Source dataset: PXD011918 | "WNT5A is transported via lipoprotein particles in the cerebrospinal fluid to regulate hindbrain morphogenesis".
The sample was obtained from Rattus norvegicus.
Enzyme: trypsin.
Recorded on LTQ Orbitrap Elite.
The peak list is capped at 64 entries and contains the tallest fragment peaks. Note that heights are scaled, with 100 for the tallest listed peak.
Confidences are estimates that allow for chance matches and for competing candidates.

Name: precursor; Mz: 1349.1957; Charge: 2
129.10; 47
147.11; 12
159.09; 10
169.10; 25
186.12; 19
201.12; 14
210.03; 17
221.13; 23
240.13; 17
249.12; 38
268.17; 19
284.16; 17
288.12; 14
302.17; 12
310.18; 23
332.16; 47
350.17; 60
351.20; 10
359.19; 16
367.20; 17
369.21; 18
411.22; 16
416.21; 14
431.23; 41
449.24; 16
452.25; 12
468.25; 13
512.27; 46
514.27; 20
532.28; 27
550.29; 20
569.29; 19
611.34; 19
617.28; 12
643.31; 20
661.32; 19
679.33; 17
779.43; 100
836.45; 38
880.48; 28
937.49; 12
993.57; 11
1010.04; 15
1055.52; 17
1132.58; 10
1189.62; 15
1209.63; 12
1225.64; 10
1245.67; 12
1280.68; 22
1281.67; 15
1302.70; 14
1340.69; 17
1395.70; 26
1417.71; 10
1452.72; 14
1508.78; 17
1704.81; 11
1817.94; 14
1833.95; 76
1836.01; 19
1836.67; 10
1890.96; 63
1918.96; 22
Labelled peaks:
y1-H2O	129.10
y1	147.11
int. PA	169.10
int. TV	201.12
a2	221.13
b2	249.12
int. PAV	268.17
int. TVT-H2O	284.16
int. ASE	288.12
int. TVT	302.17
y2	310.18
b3-H2O	332.16
b3	350.17
int. TPAV	369.21
y3	411.22
int. TEK[+57.0215]	416.21
b4-H2O	431.23
b4	449.24
y4	512.27
b5-H2O	532.28
b5	550.29
y5	611.34
b6-H2O	661.32
b6	679.33
y7	779.43
y8	880.48
y9	993.57
y18 2+	1010.04
b10	1189.62
y11	1209.63
y12	1280.68
b11	1302.70
parent-NH3 2+	1340.69
y13	1395.70
b12	1417.71
y14	1508.78
b15	1704.81
b16	1817.94
y17	1833.95
a17	1890.96
b17	1918.96
Proposed peptide: TFTVTEK[+57.0215]PEVIDASELTPAVTTYK, probability 0.65 or TFTVTEKPE[+57.0215]VIDASELTPAVTTYK, probability 0.10